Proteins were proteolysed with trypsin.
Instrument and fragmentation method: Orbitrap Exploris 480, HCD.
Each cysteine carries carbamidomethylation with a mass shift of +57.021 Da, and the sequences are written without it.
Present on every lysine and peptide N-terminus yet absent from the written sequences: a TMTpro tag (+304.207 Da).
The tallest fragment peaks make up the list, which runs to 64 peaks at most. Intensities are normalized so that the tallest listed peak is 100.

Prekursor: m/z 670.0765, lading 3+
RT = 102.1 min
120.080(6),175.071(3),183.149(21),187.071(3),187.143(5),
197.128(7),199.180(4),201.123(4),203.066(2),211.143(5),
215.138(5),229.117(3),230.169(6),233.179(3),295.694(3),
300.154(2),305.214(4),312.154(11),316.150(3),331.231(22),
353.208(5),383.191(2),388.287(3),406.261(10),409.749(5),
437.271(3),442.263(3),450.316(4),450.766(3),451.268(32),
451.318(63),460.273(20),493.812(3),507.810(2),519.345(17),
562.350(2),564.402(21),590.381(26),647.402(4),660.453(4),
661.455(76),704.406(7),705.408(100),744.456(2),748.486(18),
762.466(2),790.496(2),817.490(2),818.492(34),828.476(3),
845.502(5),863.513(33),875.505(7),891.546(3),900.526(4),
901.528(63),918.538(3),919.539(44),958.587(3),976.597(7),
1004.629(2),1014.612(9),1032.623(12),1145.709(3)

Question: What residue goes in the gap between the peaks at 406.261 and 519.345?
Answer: The residue matching the gap of 113.084 is leucine or isoleucine (L/I), residue mass 113.084.

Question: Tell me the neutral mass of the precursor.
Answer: The calculation (m/z − 1.00728) × 3 returns 2007.208 Da.

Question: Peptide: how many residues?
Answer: 13 residues in total.

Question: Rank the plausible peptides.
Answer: TLADLTLLDSPIK
ID confidence: almost certain, 99%

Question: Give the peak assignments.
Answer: internal-DS-CO 175.071, internal-PI-CO 183.149, internal-AD 187.071, internal-LT-CO 187.143, internal-LT-H2O 197.128, internal-DL-CO 201.123, internal-DS 203.066, internal-PI 211.143, internal-LT 215.138, internal-DL 229.117, internal-LAD 300.154, intact tag 305.214, internal-LDS 316.150, y3++ 331.231, b1+ 406.261, y1+ 451.318, b2+ 519.345, y2+ 564.402, b3+ 590.381, y3+ 661.455, b4+ 705.408, y4+ 748.486, a5+ 790.496, b5+ 818.492, y5-H2O+ 845.502, y5+ 863.513, a6+ 891.546, b6-H2O+ 901.528, b6+ 919.539, y6-H2O+ 958.587, y6+ 976.597, a7+ 1004.629, b7-H2O+ 1014.612, b7+ 1032.623, b8+ 1145.709

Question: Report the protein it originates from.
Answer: Apolipoprotein B-100 (APOB, P04114), residues 2013 to 2025.

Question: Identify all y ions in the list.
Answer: y1, y2, y3, y4, y5 and y6.